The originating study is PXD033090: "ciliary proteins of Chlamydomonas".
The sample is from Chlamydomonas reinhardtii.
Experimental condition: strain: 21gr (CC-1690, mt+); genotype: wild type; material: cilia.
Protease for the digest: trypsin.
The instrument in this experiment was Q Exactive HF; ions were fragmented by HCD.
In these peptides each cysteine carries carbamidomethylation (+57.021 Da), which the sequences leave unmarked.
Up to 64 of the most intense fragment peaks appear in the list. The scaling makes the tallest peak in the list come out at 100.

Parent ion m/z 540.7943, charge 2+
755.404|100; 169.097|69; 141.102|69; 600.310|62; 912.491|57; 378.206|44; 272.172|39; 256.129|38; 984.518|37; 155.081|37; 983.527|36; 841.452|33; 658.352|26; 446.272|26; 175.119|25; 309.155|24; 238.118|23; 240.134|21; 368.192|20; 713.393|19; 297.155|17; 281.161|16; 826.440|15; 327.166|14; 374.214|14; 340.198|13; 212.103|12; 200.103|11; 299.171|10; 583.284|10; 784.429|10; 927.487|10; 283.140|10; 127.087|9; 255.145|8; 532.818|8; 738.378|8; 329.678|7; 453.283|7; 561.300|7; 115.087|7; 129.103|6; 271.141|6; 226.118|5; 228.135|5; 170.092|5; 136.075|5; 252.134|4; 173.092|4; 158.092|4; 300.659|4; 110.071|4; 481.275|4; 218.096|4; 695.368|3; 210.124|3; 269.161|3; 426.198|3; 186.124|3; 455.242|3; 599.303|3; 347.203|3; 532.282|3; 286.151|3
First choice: PAAGALPEAQR, 99%
Mass error: +1.6 ppm; Bonds covered: 8 of 10; Source protein: Flagellar associated protein (CHLRE_12g536600v5, A0A2K3D574); Position in protein: 298-308; Residues whose order the peaks leave open: P7-E8, A9-Q10
Annotation: 169.097 -> b2; 141.102 -> a2; 600.310 -> y5; 912.491 -> y9; 983.527 -> y10; 841.452 -> y8; 175.119 -> y1; 240.134 -> b3; 368.192 -> b5; 713.393 -> y6; 297.155 -> b4; 374.214 -> y3; 340.198 -> a5; 200.103 -> internal-AQ; 583.284 -> y5-NH3; 784.429 -> y7; 453.283 -> a6; 271.141 -> internal-AAGA; 158.092 -> y1-NH3; 300.659 -> y5^2; 481.275 -> b6; 269.161 -> a4; 426.198 -> internal-PEAQ; 532.282 -> precursor-NH3^2; 286.151 -> y2-NH3